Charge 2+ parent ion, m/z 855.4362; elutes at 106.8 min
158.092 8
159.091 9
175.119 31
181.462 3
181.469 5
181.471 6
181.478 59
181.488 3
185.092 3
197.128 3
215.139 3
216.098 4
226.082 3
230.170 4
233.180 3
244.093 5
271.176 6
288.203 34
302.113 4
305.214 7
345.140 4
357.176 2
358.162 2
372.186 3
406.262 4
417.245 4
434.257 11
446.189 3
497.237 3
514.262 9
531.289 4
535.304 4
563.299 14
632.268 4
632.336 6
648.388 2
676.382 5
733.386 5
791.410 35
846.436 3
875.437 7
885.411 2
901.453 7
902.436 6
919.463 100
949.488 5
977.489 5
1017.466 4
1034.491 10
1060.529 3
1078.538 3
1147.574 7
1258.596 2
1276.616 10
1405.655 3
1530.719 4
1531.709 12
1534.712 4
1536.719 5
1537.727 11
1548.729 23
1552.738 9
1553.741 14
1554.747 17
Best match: [TMTpro]-EELDWTTNELR - possible, 50%; or [TMTpro]-EEIDWTTNELR - possible, 50%
Peak annotations (best match):
mz,ion
158.092,y(1)-NH3
159.091,Imm-W
175.119,y(1)
216.098,int(TN)
226.082,int(NE-H2O)
244.093,int(NE)
271.176,y(2)-NH3
288.203,y(2)
302.113,int(DW)
305.214,intact tag
345.140,int(TNE)
357.176,int(NEL)
358.162,int(ELD)
406.262,a(1)
417.245,y(3)
434.257,b(1)
446.189,int(TTNE)
514.262,y(4)-NH3
531.289,y(4)
535.304,a(2)
563.299,b(2)
632.336,y(5)
648.388,a(3)
676.382,b(3)
733.386,y(6)
791.410,b(4)
846.436,precursor-H2O 2+
901.453,y(7)-H2O
902.436,y(7)-NH3
919.463,y(7)
977.489,b(5)
1017.466,y(8)-NH3
1034.491,y(8)
1060.529,b(6)-H2O
1078.538,b(6)
1147.574,y(9)
1258.596,y(10)-H2O
1276.616,y(10)
1405.655,b(9)-NH3

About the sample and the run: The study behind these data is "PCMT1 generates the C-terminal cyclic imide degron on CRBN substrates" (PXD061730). Species in the dataset: Homo sapiens and Mus musculus. The study tests whether the enzyme PCMT1 forms the C-terminal cyclic imide degron recognised by cereblon (CRBN), and how PCMT1 and CRBN regulate substrates such as GLUL and PPA1. The deposited runs are high-pH fractions of one TMT-multiplexed proteome of hippocampus from wild-type and Crbn knockout mice, with 4 mice per genotype. Sample details: run type: fraction series; material: hippocampus; tmt channels: wild type and Crbn knockout mice (4 each); fraction: 10. Cleavage enzyme: trypsin. The instrument was Orbitrap Eclipse, and the fragmentation method was HCD.